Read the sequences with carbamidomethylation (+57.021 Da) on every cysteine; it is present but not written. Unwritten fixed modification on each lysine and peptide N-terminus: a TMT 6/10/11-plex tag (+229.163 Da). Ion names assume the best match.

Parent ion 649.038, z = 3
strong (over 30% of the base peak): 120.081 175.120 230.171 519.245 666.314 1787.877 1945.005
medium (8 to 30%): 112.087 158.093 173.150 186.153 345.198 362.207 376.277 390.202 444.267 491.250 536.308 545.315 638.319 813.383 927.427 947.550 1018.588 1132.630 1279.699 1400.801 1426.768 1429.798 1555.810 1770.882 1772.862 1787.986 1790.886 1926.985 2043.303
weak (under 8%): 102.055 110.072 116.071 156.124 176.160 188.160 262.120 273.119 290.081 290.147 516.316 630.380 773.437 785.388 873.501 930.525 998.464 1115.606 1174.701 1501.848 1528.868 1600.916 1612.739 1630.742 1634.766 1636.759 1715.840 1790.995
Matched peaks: 102.055 is Imm-E, 112.087 is Imm-R-NH3, 158.093 is y1-NH3, 175.120 is y1, 230.171 is whole tag, 345.198 is b1, 444.267 is b2, 516.316 is y4, 545.315 is b3, 1174.701 is y8, 1400.801 is y10, 1429.798 is b9, 1501.848 is y11, 1528.868 is b10, 1600.916 is y12
Best candidate: DVTPEATKEVIER
Confidence: high, 99%
Other possibilities: none
Monoisotopic mass: 1944.0934 Da | Cleavages seen: 7 of 12 | From protein: Gephyrin (GPHN, Q9NQX3) | Location: 94-106 | Species: Homo sapiens | Order taken from the database: P4-E5, A6-E9, I11-E12

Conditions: The sample derives from Homo sapiens. Experimental condition: strain: iPSC line with NKX2-1 GFP and SFTPC tdTomato reporters; material: iPSC-derived alveolar epithelial type 2 cells; genotype: doxycycline-inducible KRAS G12D in AAVS1; extract: whole proteome; tmt mix: doxycycline vs vehicle. The proteins were cleaved with trypsin. What were the spectra measured on? Q Exactive HF-X. Multiply charged fragments may be listed at their singly charged m/z, since the data were charge-deconvoluted.